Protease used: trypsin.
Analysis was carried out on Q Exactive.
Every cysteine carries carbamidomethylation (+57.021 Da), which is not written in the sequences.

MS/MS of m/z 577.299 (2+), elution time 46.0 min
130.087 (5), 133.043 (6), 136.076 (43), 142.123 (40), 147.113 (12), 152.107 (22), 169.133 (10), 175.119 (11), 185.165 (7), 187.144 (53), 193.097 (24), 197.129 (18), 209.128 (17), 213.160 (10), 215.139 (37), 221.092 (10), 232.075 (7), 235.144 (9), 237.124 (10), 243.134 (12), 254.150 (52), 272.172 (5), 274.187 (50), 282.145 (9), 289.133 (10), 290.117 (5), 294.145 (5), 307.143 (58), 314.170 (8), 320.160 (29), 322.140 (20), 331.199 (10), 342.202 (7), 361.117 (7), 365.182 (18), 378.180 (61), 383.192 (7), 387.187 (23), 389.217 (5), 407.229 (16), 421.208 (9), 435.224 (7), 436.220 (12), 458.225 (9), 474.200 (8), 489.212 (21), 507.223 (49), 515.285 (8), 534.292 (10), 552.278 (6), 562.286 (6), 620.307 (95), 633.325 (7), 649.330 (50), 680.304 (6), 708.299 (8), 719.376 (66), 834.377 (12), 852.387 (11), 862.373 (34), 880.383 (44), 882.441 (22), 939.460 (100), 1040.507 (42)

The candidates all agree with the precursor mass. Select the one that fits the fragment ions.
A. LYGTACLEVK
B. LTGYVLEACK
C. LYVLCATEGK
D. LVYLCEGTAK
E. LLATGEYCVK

Option: B; peptide: LTGYVLEACK.

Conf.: 99%
Peak identities: y1-17 130.09; immonium C(cam) 133.04; immonium Y 136.08; y1 147.11; int VL-28 185.17; a2 187.14; int GY-28 193.10; b2-18 197.13; int VL 213.16; b2 215.14; int GY 221.09; int AC 232.08; int LE 243.13; b3-18 254.15; y2-18 289.13; y2-17 290.12; y2 307.14; int LEA 314.17; int GYV 320.16; int TGY 322.14; int VLE 342.20; int EAC 361.12; y3 378.18; a4 407.23; int TGYV 421.21; b4 435.22; int LEAC 474.20; y4-18 489.21; y4 507.22; b5 534.29; y5 620.31; y6 719.38; y7 882.44; y8 939.46; y9 1040.51